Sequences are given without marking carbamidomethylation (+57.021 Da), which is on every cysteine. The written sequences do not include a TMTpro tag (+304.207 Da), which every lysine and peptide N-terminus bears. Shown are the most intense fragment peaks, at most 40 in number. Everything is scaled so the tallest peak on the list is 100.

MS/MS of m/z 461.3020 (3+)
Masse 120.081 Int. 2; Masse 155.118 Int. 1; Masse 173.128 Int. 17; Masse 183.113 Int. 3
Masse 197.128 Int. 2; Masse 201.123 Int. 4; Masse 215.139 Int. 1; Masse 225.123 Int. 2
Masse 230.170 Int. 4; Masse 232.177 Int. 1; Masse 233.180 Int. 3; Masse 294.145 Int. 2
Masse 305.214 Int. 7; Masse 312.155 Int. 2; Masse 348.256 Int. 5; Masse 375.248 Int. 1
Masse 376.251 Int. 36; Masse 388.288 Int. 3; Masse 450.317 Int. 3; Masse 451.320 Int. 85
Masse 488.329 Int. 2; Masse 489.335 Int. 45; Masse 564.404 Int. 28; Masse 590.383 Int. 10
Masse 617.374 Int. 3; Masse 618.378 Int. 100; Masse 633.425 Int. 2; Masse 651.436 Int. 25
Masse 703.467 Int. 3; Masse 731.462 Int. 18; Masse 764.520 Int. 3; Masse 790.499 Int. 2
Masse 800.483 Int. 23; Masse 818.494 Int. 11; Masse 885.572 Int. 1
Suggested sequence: AIELSLK (low); or ALELSLK (low)
Precursor neutral mass: 1380.884 Da
Ions assigned for the first candidate: [(173.128, "LS-CO internal"), (183.113, "LS-H2O internal"), (201.123, "LS internal"), (305.214, "cleaved tag"), (348.256, "a1+"), (376.251, "b1+"), (451.320, "y1+"), (489.335, "b2+"), (564.404, "y2+"), (590.383, "a3+"), (618.378, "b3+"), (633.425, "y3-H2O+"), (651.436, "y3+"), (703.467, "a4+"), (731.462, "b4+"), (764.520, "y4+"), (790.499, "a5+"), (800.483, "b5-H2O+"), (818.494, "b5+")]

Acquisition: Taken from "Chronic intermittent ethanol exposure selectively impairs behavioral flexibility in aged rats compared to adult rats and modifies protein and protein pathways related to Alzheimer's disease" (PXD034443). The biological material was derived from Rattus norvegicus. The sample: material: hippocampus; time: aged (70 weeks old at start); tmt mix: ethanol gavage and water gavage rats; fraction: 11. Digestion protease: trypsin. Acquisition instrument: Q Exactive HF.